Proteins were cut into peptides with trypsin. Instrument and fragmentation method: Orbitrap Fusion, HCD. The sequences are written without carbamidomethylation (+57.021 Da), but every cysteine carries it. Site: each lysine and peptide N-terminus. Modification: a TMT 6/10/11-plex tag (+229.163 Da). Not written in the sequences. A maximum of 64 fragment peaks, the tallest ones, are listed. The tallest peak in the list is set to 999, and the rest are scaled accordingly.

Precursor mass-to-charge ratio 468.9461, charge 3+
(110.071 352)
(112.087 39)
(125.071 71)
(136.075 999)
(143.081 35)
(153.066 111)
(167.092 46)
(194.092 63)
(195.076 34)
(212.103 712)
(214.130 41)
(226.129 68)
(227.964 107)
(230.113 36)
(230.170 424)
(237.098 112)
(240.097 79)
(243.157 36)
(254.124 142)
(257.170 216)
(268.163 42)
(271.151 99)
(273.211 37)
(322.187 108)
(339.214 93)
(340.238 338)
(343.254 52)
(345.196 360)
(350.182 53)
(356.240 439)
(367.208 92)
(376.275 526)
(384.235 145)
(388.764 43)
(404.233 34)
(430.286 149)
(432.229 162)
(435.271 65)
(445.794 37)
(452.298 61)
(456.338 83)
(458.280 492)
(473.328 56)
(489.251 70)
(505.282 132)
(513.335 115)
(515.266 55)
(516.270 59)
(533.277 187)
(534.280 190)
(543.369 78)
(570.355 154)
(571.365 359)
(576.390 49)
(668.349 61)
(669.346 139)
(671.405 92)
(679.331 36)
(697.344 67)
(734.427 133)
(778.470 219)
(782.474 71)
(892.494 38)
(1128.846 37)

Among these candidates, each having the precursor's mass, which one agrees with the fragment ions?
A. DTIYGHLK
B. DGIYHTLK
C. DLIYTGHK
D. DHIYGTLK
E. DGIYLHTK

Answer: C
Matched b and y ions: 2 for A, 2 for B, 10 for C, 2 for D and 2 for E.

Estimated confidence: secure
Ions assigned:
y1: 376.275
y2: 513.335
y2 2+: 257.170
y3: 570.355
y4: 671.405
b1: 345.196
b2: 458.280
b3: 571.365
b4: 734.427
b6: 892.494
a2: 430.286
a3: 543.369
imm. H: 110.071
imm. Y: 136.075
intact tag: 230.170